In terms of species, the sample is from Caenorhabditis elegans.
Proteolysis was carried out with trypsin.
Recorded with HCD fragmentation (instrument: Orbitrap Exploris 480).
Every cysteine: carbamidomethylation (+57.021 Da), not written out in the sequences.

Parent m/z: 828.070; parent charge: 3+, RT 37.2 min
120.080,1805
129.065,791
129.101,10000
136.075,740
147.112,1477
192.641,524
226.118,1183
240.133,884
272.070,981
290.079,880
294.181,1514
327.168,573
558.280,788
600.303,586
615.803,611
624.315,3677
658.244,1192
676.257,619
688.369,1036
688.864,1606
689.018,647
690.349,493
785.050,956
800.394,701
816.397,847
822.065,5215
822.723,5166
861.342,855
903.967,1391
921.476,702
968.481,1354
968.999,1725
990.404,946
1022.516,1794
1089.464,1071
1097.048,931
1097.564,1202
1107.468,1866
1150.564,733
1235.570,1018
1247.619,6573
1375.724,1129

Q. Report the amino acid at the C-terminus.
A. K (lysine).

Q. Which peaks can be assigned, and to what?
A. 147.11: y1 +K | 294.18: y2 +F | 558.28: y4 +YT | 921.48: y7 +VYT | 1022.52: y8 +T | 1150.56: y9 +Q | 1247.62: y10 +P | 624.32: y10++ | 1375.72: y11 +K | 688.37: y11++ | 903.97: y15++ | 968.48: y16++ +E | 1097.05: y18++ +EK | 785.05: y19+++ +C | 290.08: b2 +EC | 676.26: b5 +EKE | 861.34: b7 +GQ | 1107.47: b9 +FV | 1235.57: b10 +K | 129.10: y1-H2O | 615.80: y10-NH3++ | 272.07: b2-H2O | 658.24: b5-H2O | 990.40: b8-H2O | 1089.46: b9-H2O | 822.07: precursor-H2O+++ | 226.12: internal PQ | 120.08: immonium F | 136.08: immonium Y

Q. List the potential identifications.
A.
1. ECEKEGQFVKPQTVYTYTFK (0.99)